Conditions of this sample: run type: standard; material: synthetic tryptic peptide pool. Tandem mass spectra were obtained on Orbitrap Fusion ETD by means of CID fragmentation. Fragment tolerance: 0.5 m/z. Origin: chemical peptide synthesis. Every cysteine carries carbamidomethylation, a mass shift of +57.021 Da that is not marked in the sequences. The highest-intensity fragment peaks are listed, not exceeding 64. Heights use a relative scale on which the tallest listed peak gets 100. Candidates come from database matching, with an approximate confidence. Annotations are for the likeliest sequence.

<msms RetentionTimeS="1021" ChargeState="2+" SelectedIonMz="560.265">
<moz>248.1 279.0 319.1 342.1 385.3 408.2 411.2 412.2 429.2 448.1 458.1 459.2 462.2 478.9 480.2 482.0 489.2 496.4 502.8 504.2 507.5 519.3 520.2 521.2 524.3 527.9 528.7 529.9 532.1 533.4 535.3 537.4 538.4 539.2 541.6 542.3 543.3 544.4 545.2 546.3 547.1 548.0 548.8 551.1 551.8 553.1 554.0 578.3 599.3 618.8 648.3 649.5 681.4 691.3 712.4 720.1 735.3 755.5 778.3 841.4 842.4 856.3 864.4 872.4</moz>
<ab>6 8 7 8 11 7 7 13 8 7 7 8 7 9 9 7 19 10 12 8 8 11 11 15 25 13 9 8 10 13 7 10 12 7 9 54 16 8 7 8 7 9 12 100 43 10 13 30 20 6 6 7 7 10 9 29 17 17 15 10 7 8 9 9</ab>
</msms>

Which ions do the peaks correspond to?
248.1 [y(2)+] | 521.2 [y(5)+] | 578.3 [y(6)+] | 691.3 [y(7)+] | 778.3 [y(8)+] | 502.8 [y(10)++] | 342.1 [b(3)+] | 429.2 [b(4)+] | 542.3 [b(5)+] | 599.3 [b(6)+] | 872.4 [b(9)+] | 504.2 [y(5)-NH3+] | 411.2 [b(4)-H2O+] | 524.3 [b(5)-H2O+] | 551.1 [parent-H2O++] | 543.3 [b(5)+ isotope]

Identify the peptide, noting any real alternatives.
DPESLGGTDTK, probability 0.99

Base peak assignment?
Assignment for m/z 551.1: parent-H2O++, i.e. the whole peptide after loss of water.

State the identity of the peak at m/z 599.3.
m/z 599.3 is due to b(6)+, that is, the first 6 residues (DPESLG), charge 1+.

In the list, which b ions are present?
b3, b4, b5, b6 and b9.